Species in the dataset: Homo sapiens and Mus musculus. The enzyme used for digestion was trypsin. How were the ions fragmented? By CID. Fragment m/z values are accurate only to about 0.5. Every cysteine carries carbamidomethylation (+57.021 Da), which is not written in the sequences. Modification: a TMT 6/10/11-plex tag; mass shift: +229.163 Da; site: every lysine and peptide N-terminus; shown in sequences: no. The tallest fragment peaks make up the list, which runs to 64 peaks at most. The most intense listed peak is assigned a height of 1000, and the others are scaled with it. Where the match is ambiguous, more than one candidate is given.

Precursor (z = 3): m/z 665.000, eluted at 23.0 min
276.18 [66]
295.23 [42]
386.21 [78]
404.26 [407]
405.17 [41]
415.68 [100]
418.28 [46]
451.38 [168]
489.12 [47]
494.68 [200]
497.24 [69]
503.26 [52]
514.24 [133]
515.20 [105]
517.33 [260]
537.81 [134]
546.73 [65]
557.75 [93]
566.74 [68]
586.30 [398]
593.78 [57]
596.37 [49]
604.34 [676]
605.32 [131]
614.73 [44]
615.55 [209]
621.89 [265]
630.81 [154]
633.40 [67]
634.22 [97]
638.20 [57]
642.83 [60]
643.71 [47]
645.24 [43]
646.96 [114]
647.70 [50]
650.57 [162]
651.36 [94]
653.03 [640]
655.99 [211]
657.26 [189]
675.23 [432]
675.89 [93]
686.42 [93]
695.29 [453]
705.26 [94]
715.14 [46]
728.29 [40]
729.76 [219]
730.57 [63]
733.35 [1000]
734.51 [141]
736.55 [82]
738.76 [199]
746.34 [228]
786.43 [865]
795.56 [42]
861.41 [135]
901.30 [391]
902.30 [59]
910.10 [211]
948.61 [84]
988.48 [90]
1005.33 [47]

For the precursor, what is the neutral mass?
Take the m/z, subtract 1.00728, multiply what remains by 3, and you get 1991.978 Da.

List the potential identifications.
* CLTEPASGSDAASIQTR (confidence 0.99)

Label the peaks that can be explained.
276.18 -> y2, 386.21 -> y3-H2O, 404.26 -> y3, 405.17 -> y3 13C, 451.38 -> b6++, 514.24 -> b8-H2O++, 517.33 -> y4, 537.81 -> y11-H2O++, 546.73 -> y11++, 557.75 -> b9-H2O++, 566.74 -> b9++, 586.30 -> b3-H2O or y5-H2O, 604.34 -> y5 or b3, 621.89 -> y13-H2O++, 630.81 -> y13++, 675.23 -> y6, 686.42 -> b12-H2O++ or y14-H2O++, 695.29 -> y14++ or b12++, 728.29 -> y7-H2O, 733.35 -> b4, 734.51 -> b4 13C, 738.76 -> b13++, 746.34 -> y7 or y15++, 786.43 -> b14-H2O++, 795.56 -> b14++, 861.41 -> y8, 901.30 -> b6 or b16-H2O++, 910.10 -> b16++, 988.48 -> b7, 1005.33 -> y10

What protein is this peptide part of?
Complex I assembly factor ACAD9, mitochondrial (Acad9, Q8JZN5, Mus musculus), residues 183 to 199.

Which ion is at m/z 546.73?
The ion y11++ gives the peak at m/z 546.73; it corresponds to the last 11 residues (SGSDAASIQTR), charge 2+.

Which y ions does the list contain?
y2, y3, y4, y6, y8, y10, y11 and y13.